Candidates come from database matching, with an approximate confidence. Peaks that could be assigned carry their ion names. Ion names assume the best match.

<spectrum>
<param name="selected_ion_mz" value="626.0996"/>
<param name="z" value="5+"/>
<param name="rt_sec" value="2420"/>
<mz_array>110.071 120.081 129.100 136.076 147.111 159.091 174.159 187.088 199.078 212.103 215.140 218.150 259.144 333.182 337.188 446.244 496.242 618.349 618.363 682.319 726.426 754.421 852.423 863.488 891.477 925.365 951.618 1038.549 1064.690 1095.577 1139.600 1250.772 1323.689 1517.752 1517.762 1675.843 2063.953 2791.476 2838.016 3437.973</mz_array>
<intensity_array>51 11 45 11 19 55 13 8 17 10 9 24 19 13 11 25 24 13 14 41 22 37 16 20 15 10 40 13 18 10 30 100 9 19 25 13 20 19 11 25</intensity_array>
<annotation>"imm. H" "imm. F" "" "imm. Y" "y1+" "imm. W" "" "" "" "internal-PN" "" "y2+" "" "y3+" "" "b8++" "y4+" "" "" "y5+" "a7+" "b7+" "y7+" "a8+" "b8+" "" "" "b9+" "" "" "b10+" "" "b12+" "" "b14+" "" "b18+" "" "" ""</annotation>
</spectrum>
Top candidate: SLNRPSVHFTPSHGWMNDPNGLWYDAK
Probability: 99%
Intensity explained: 54%
Bonds covered: 13 of 26
Peptide ends: one end was not made by the enzyme
Order not shown by the fragments: S1-V7, P11-S12, H13-G14, W15-D18, P19-N20, G21-L22

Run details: The proteins were cleaved with trypsin.